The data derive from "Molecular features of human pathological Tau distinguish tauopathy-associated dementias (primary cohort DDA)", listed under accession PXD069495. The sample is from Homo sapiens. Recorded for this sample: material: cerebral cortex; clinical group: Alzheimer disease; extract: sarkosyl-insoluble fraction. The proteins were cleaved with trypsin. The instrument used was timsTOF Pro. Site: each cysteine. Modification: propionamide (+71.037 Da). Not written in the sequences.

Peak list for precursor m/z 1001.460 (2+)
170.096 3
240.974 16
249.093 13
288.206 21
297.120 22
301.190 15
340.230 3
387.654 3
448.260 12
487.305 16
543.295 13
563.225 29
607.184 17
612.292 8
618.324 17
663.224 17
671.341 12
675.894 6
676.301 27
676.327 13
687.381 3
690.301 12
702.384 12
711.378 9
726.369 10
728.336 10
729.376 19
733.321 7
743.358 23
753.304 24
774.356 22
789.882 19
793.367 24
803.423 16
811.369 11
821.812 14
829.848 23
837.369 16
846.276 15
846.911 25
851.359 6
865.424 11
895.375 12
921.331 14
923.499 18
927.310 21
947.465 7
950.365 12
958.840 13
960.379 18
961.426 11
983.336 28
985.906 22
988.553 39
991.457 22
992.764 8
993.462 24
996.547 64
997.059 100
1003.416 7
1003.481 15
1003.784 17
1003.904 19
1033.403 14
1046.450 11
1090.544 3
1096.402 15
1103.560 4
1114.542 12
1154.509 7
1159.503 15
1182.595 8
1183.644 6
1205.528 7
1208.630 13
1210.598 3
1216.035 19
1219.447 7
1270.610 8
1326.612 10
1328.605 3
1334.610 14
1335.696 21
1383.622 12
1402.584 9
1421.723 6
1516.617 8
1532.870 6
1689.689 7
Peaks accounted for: 288.206 y2 | 487.305 y4 | 687.381 y6 | 1326.612 y12 | 297.120 b3 | 563.225 b5 | 676.301 b6 | 733.321 b7
Candidate: [-17.0265]-QGQEHIGSSCSFAEQALR (prob. 90%)
PTMs: cyclisation to pyroglutamate on the N-terminus; Formula: C83H128N26O30S; Explained intensity: 10%; Bonds covered: 7 of 17; Protein match: Tripartite motif-containing protein 3 (TRIM3, O75382); Position in protein: 243-260; Protein's organism: Homo sapiens; Observed mass: 2000.905 Da